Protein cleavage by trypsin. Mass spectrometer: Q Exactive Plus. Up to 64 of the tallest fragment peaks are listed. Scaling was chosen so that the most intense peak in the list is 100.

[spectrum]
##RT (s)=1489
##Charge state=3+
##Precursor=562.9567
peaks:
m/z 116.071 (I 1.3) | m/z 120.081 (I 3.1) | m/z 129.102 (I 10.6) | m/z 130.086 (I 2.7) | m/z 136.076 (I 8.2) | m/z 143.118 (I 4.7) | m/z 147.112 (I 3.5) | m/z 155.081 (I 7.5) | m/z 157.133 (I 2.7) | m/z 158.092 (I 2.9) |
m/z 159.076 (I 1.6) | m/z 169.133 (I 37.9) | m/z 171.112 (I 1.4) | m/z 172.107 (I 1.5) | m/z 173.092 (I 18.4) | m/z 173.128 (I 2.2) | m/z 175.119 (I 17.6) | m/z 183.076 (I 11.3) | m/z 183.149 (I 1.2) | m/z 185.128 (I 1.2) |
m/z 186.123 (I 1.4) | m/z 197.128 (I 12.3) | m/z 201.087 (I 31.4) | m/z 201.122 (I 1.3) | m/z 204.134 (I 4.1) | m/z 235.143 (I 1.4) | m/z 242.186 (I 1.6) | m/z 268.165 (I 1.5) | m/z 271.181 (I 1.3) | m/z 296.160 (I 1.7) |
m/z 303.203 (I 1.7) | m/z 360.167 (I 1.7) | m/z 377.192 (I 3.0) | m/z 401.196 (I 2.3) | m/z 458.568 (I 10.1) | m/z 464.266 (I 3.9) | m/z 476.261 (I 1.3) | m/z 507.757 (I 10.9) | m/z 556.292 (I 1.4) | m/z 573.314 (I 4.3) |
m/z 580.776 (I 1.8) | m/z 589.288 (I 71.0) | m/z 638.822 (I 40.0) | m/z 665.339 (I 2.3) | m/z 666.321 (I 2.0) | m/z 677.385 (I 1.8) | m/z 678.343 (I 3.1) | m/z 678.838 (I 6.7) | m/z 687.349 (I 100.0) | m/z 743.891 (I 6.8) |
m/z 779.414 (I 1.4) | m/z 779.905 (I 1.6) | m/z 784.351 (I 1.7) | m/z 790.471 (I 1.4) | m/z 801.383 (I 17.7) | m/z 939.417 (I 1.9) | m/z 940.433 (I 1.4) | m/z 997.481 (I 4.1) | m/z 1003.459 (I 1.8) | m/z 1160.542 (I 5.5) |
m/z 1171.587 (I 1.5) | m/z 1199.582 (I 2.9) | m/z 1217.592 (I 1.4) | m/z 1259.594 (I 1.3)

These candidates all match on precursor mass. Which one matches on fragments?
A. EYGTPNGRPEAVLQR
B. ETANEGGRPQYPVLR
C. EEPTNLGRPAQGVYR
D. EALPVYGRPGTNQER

The answer is EALPVYGRPGTNQER, option D.

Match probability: 0.99
Labelled peaks: 175.119 [y1], 801.383 [y7], 401.196 [y7++], 507.757 [y9++], 589.288 [y10++], 638.822 [y11++], 687.349 [y12++], 458.568 [y12+++], 743.891 [y13++], 779.414 [y14++], 201.087 [b2], 158.092 [y1-NH3], 784.351 [y7-NH3], 997.481 [y9-NH3], 1160.542 [y10-NH3], 580.776 [y10-NH3++], 678.343 [y12-H2O++], 678.838 [y12-NH3++], 183.076 [b2-H2O], 296.160 [b3-H2O], 173.092 [a2], 155.081 [int PG], 157.133 [int AL-CO], 159.076 [int GT], 169.133 [int PV-CO], 185.128 [int AL], 197.128 [int PV], 377.192 [int YGR], 476.261 [int VYGR], 573.314 [int PVYGR], 136.076 [Imm-Y]